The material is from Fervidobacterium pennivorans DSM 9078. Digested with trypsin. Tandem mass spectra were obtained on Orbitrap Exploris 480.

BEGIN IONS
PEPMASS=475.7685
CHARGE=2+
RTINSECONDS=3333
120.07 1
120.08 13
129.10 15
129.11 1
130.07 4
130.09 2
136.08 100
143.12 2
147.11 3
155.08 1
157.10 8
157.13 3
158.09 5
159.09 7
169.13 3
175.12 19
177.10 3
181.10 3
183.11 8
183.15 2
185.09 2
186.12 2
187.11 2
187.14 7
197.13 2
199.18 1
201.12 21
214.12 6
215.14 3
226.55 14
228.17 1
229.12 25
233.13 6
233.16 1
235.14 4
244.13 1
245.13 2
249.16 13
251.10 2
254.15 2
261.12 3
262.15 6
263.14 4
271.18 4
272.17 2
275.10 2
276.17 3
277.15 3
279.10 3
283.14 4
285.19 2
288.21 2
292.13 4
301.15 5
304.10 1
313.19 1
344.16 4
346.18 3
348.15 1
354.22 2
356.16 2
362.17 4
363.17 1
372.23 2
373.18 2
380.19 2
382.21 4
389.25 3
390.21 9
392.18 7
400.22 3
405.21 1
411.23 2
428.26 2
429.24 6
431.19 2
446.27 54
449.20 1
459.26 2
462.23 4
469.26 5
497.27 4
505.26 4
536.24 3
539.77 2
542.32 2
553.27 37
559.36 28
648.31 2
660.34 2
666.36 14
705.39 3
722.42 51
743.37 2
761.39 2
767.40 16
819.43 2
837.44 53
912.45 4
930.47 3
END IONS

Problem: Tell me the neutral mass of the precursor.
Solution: The value is 949.522 Da, the product of (m/z − 1.00728) and 2.

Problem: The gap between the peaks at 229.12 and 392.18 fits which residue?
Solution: The match is tyrosine (Y): gap 163.06, residue mass 163.06.

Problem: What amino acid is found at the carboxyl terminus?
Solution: Arginine, written R.

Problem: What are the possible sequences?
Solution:
- IDYIGTLR (prob. 0.99)

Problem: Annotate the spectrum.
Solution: 175.12 (y1); 288.21 (y2); 389.25 (y3); 446.27 (y4); 559.36 (y5); 722.42 (y6); 837.44 (y7); 229.12 (b2); 392.18 (b3); 158.09 (y1-17); 271.18 (y2-17); 372.23 (y3-17); 428.26 (y4-18); 429.24 (y4-17); 542.32 (y5-17); 705.39 (y6-17); 819.43 (y7-18); 201.12 (a2); 187.14 (int(TL-28)); 197.13 (int(TL-18)); 215.14 (int(TL)); 249.16 (int(YI-28)); 251.10 (int(DY-28)); 277.15 (int(YI)); 279.10 (int(DY)); 449.20 (int(DYIG)); 129.11 (immonium R); 136.08 (immonium Y)

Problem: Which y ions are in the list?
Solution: y1, y2, y3, y4, y5, y6 and y7.

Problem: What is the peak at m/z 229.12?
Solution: m/z 229.12, ion b2, the first 2 residues (ID), charge 1+.